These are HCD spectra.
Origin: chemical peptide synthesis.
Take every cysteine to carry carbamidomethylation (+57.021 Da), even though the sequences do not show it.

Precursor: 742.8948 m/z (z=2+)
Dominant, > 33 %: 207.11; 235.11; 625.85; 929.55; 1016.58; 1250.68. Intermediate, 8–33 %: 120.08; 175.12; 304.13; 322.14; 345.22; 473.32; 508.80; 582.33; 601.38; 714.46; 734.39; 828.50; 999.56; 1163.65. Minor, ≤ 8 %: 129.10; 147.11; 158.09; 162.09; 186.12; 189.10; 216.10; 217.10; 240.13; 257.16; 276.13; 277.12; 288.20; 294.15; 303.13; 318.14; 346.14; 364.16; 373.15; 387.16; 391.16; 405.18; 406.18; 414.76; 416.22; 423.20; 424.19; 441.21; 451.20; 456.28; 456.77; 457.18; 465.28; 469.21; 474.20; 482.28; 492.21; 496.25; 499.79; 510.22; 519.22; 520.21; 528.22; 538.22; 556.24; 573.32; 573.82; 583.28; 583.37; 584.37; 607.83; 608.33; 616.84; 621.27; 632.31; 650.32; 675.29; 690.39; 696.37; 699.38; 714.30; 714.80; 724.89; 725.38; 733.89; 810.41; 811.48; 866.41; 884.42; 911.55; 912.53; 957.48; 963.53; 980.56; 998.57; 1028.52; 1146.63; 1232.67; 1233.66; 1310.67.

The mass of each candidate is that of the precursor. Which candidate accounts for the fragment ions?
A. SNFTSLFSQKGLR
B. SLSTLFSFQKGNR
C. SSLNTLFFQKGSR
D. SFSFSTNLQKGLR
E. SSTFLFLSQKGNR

D
Ion types: b and y; matched: 9 for A, 3 for B, 3 for C, 23 for D and 3 for E.

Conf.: 99%
Explained peaks: 175.12 y1+; 288.20 y2+; 345.22 y3+; 473.32 y4+; 601.38 y5+; 714.46 y6+; 828.50 y7+; 414.76 y7++; 929.55 y8+; 465.28 y8++; 1016.58 y9+; 508.80 y9++; 1163.65 y10+; 582.33 y10++; 1250.68 y11+; 625.85 y11++; 699.38 y12++; 235.11 b2+; 322.14 b3+; 469.21 b4+; 556.24 b5+; 884.42 b8+; 1310.67 b12+; 158.09 y1-NH3+; 811.48 y7-NH3+; 911.55 y8-H2O+; 912.53 y8-NH3+; 456.77 y8-NH3++; 998.57 y9-H2O+; 999.56 y9-NH3+; 499.79 y9-H2O++; 1146.63 y10-NH3+; 573.32 y10-H2O++; 573.82 y10-NH3++; 1232.67 y11-H2O+; 1233.66 y11-NH3+; 616.84 y11-H2O++; 217.10 b2-H2O+; 304.13 b3-H2O+; 451.20 b4-H2O+; 538.22 b5-H2O+; 866.41 b8-H2O+; 207.11 a2+; 294.15 a3+; 441.21 a4+; 733.89 p-H2O++; 734.39 p-NH3++; 186.12 int. KG; 216.10 int. TN; 257.16 int. QK; 303.13 int. STN; 120.08 imm. F